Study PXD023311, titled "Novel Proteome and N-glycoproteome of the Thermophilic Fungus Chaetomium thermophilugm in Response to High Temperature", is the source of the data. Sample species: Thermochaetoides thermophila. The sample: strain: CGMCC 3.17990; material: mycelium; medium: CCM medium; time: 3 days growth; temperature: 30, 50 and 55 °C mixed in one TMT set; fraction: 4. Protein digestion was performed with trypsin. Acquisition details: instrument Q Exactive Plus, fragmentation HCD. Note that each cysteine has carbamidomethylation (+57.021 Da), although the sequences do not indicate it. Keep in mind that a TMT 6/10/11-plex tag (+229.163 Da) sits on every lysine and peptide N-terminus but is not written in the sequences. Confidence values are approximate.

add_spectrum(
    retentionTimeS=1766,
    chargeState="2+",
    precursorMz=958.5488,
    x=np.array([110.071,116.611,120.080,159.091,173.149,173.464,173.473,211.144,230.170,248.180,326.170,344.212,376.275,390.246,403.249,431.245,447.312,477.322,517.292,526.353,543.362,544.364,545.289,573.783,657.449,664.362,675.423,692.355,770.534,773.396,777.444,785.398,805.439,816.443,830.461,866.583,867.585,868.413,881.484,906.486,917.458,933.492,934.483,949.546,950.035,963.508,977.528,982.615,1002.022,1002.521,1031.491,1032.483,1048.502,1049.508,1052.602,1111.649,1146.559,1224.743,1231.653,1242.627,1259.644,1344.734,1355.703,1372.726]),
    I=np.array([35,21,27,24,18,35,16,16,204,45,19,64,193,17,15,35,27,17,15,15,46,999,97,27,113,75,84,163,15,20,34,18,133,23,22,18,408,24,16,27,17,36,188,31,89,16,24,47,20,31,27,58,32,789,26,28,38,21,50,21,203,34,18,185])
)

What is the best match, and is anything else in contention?
NSNFLEDPLIPAK
ID confidence: high

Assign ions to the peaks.
544.364 [y3] | 1049.508 [b7] | 867.585 [y6] | 230.170 [intact tag] | 1259.644 [b9] | 376.275 [y1] | 934.483 [b6] | 1372.726 [b10] | 692.355 [b4] | 805.439 [b5] | 657.449 [y4] | 545.289 [b3] | 950.035 [precursor-NH3²⁺] | 664.362 [a4] | 344.212 [b1] | 1032.483 [b7-NH3] | 1231.653 [a9] | 982.615 [y7] | 1146.559 [b8] | 431.245 [b2] | 1344.734 [a10] | 777.444 [a5] | 949.546 [precursor-H2O²⁺] | 1111.649 [y8] | 120.080 [imm. F] | 906.486 [a6] | 447.312 [y2] | 1031.491 [b7-H2O] | 1224.743 [y9] | 1242.627 [b9-NH3] | 326.170 [int(DPL)] | 1355.703 [b10-NH3] | 917.458 [b6-NH3] | 211.144 [int(PL)] | 770.534 [y5] | 403.249 [a2] | 517.292 [a3] | 526.353 [y3-H2O]

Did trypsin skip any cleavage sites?
It has none.

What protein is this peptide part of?
Endonuclease (CTHT_0069470, G0SHB9, Chaetomium thermophilum), residues 143 to 155.

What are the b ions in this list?
b1, b2, b3, b4, b5, b6, b7, b8, b9 and b10.

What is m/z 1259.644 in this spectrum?
Peak at m/z 1259.644, assigned b9: the first 9 residues (NSNFLEDPL), charge 1+.